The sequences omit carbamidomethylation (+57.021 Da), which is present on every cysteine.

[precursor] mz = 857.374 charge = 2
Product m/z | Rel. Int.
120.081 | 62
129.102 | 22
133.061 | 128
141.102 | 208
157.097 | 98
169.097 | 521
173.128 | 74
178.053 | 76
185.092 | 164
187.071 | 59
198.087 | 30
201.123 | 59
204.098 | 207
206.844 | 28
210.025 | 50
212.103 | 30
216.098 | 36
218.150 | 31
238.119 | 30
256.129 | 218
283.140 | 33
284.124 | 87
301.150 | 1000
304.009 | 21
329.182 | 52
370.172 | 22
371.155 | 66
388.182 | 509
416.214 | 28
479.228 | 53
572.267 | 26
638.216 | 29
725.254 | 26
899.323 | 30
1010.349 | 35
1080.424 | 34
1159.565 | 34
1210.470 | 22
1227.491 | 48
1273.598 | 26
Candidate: SLQSSSCTDNFVSPAN [almost certain, 99%]
Mods: only the fixed ones
Formula: C69H108N20O29S
Calculated monoisotopic mass: 1712.7312 Da
Matched intensity: 89%
Backbone bonds with an ion: 9 of 15
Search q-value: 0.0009
Protein: Cyclin-I2 (CCNI2, Q6ZMN8)
Residues: 354-369
Measured neutral mass: 1712.733 Da
Fragment matches:
mz,ion
301.15,y3
169.10,internal PA
388.18,y4
256.13,internal SPA
141.10,internal PA-CO
204.10,y2
185.09,internal SP
133.06,y1
157.10,internal SP-CO
284.12,y3-NH3
173.13,a2
371.16,y4-NH3
120.08,F immonium
187.07,y2-NH3
201.12,b2
329.18,b3
1227.49,b11
216.10,internal QS
1080.42,b10
283.14,y3-H2O
238.12,internal SPA-H2O
198.09,internal QS-H2O
416.21,b4
572.27,b6-H2O
370.17,y4-H2O
1210.47,b11-NH3

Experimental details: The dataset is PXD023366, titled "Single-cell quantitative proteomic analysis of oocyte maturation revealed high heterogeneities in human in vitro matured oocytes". The biological material was derived from Homo sapiens. The sample: material: oocyte (single cell); time: germinal vesicle stage; treatment: none (immature). Proteins were proteolysed with trypsin. The instrument in this experiment was Q Exactive HF; ions were fragmented by HCD.